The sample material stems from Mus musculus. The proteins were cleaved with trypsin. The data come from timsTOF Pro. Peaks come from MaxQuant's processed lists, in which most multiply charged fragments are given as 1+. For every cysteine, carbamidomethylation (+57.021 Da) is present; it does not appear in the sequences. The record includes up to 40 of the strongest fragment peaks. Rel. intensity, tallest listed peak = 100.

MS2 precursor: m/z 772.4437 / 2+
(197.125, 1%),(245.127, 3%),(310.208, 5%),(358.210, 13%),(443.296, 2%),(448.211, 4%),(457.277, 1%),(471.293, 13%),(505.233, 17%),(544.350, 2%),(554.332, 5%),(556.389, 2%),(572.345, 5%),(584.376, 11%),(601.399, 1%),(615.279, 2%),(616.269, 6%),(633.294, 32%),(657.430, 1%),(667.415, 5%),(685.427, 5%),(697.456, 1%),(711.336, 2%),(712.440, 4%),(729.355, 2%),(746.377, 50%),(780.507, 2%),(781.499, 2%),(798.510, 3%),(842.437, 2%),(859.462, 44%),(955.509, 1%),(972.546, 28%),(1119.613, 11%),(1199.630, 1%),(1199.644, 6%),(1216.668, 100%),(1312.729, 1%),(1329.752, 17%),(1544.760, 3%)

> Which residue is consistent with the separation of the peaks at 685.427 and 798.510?
They sit 113.083 apart, and that matches leucine or isoleucine (L/I) (residue mass 113.084).

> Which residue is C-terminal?
R, arginine.

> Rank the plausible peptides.
LTLPFLLLQGSADR (0.99)

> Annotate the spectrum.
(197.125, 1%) [?],(245.127, 3%) [internal PF],(310.208, 5%) [b3-H2O],(358.210, 13%) [internal LPF],(443.296, 2%) [?],(448.211, 4%) [y4],(457.277, 1%) [?],(471.293, 13%) [internal LPFL],(505.233, 17%) [y5],(544.350, 2%) [a5],(554.332, 5%) [b5-H2O],(556.389, 2%) [?],(572.345, 5%) [b5],(584.376, 11%) [internal PFLLL],(601.399, 1%) [?],(615.279, 2%) [y6-H2O],(616.269, 6%) [y6-NH3],(633.294, 32%) [y6],(657.430, 1%) [a6],(667.415, 5%) [b6-H2O],(685.427, 5%) [b6],(697.456, 1%) [?],(711.336, 2%) [?],(712.440, 4%) [internal PFLLLQ],(729.355, 2%) [y7-NH3],(746.377, 50%) [y7],(780.507, 2%) [b7-H2O],(781.499, 2%) [?],(798.510, 3%) [b7],(842.437, 2%) [y8-NH3],(859.462, 44%) [y8],(955.509, 1%) [?],(972.546, 28%) [y9],(1119.613, 11%) [y10],(1199.630, 1%) [?],(1199.644, 6%) [y11-NH3],(1216.668, 100%) [y11],(1312.729, 1%) [y12-NH3],(1329.752, 17%) [y12],(1544.760, 3%) [?]